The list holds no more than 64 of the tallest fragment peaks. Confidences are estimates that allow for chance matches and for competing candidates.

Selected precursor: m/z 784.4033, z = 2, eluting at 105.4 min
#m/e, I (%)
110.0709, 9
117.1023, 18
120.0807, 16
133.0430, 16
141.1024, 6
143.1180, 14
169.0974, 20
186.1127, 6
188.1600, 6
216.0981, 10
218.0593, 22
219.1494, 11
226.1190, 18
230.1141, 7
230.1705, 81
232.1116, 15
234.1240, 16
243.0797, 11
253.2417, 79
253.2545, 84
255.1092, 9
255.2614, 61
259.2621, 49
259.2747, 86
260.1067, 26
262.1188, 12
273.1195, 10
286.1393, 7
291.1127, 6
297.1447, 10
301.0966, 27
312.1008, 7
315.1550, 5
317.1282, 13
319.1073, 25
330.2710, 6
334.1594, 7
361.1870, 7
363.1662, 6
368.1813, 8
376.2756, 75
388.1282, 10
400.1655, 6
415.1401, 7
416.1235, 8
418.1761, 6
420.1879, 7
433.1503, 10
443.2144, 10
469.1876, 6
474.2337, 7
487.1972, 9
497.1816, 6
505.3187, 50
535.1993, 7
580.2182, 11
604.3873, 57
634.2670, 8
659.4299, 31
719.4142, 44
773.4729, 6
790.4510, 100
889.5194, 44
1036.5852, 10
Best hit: VC[Carbamidomethyl]GTNFVADVEK[TMT6plex]
Confidence in the match: 99%
Other candidates: none
Mods: carbamidomethylation on C2 and a TMT 6/10/11-plex tag on K12; Formula: C65[13C]4H111N16[15N]O22S; Calculated mass: 1566.7915 Da; Precursor error: +0.4 ppm; Matched intensity: 48%; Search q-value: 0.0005; Residues the ladder does not order: V1-C2
Peak annotations:
120.0807,immonium F
133.0430,immonium C(cam)
230.1705,whole tag
232.1116,a2
255.1092,int(GTN-H2O)
260.1067,b2
273.1195,int(GTN)
286.1393,int(VAD)
301.0966,int(C[Carbamidomethyl]GT-H2O)
317.1282,b3
319.1073,int(C[Carbamidomethyl]GT)
361.1870,int(NFV)
363.1662,int(TNF)
376.2756,y1
400.1655,b4-H2O
418.1761,b4
420.1879,int(GTNF)
433.1503,int(C[Carbamidomethyl]GTN)
505.3187,y2
604.3873,y3
719.4142,y4
790.4510,y5
889.5194,y6
1036.5852,y7

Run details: The sample is from Mytilus galloprovincialis. The sample: material: oocytes; multiplexed conditions: seawater control, DMSO 1.5 M, ethylene glycol 1.5 M, each cryoprotectant with flash freezing or monitored slow freezing; fraction: 3. The sample was digested using trypsin. The measurements were made on LTQ Orbitrap Elite.